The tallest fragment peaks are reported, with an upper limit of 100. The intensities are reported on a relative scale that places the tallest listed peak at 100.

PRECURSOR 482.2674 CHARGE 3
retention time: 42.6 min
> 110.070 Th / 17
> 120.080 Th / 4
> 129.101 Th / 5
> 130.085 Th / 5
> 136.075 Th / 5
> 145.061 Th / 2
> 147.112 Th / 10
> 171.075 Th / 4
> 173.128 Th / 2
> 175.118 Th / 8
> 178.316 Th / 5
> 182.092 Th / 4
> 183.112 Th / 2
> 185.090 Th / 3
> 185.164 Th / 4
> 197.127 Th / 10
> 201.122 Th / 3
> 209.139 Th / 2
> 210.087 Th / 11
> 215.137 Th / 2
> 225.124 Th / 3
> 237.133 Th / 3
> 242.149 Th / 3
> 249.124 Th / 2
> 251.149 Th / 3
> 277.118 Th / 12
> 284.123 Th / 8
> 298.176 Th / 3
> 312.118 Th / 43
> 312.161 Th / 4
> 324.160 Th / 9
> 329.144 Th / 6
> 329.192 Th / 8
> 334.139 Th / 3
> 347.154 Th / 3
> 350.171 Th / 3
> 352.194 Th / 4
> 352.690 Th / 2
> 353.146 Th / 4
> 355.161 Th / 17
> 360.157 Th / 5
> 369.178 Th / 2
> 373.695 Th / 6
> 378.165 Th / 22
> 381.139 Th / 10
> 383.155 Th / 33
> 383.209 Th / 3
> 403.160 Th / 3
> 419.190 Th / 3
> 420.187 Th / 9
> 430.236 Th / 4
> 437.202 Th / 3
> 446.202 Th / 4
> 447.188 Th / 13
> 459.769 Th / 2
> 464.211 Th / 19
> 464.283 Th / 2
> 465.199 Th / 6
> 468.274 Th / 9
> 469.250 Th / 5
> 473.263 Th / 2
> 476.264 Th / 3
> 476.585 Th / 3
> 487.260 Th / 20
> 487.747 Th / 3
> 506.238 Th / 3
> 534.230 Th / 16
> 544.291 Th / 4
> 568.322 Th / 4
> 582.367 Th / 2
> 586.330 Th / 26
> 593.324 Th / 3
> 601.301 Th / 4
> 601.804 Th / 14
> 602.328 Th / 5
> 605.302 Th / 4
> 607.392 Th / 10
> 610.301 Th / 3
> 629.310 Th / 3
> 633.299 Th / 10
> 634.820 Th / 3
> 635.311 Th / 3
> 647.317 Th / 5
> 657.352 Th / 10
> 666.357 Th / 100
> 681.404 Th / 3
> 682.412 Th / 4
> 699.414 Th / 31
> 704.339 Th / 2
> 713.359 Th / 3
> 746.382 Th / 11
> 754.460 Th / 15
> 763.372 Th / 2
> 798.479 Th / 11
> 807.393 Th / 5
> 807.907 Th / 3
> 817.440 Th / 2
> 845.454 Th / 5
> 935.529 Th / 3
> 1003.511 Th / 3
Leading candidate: no reliable match
Measured neutral mass: 1443.780 Da

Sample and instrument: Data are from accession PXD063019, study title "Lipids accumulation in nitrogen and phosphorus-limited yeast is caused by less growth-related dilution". Species in the dataset: Yarrowia lipolytica and Rhodotorula toruloides. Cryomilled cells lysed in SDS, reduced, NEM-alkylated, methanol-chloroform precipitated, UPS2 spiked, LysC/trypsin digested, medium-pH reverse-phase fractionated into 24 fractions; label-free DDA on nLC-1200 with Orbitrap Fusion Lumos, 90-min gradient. Proteolysis: trypsin. Fragmentation mode: HCD.